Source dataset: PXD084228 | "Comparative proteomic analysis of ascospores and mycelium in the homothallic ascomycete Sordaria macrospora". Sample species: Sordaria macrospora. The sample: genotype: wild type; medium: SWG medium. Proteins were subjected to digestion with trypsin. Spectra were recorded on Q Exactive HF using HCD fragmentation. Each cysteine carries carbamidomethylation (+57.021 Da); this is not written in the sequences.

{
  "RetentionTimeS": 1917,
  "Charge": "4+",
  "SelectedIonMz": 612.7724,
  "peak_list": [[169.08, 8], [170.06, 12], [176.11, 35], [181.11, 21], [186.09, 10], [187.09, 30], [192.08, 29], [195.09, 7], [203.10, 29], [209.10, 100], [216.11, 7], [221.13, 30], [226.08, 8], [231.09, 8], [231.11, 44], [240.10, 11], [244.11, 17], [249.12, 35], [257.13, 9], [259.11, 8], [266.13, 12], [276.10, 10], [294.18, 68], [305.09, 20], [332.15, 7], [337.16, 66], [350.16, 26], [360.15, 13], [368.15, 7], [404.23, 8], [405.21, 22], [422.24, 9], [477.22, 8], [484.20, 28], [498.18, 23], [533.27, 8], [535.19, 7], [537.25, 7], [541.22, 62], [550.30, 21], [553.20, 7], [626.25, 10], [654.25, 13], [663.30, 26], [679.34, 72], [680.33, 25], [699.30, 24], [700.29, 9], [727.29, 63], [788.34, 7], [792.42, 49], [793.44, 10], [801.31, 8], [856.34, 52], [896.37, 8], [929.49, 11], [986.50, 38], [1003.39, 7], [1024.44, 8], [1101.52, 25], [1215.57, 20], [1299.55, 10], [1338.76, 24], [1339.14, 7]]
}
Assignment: AHQM[+15.9949]GWEFTENDGHIEQQFK (0.99)
Error: +0.2 ppm
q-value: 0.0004
Source protein: Aminopeptidase (SMACR_00380, A0A8S8ZP02)
Species: Sordaria macrospora
Neutral mass: 2447.060 Da
Order taken from the database: A1-H2, F8-E10, F19-K20
Peak assignments: 181.11 a2; 209.10 b2; 216.11 int GW-CO; 221.13 int FT-CO; 231.11 int FT-H2O; 244.11 int GW; 249.12 int FT; 257.13 int QQ; 266.13 int HQ; 276.10 int QM[+15.9949]; 294.18 y2; 337.16 b3; 404.23 y3-H2O; 405.21 y3-NH3; 422.24 y3; 477.22 b5-CH4SO; 484.20 b4; 533.27 y4-NH3; 541.22 b5; 550.30 y4; 663.30 b6-CH4SO; 679.34 y5; 699.30 a6; 727.29 b6; 792.42 y6; 856.34 b7; 929.49 y7; 986.50 y8; 1101.52 y9; 1215.57 y10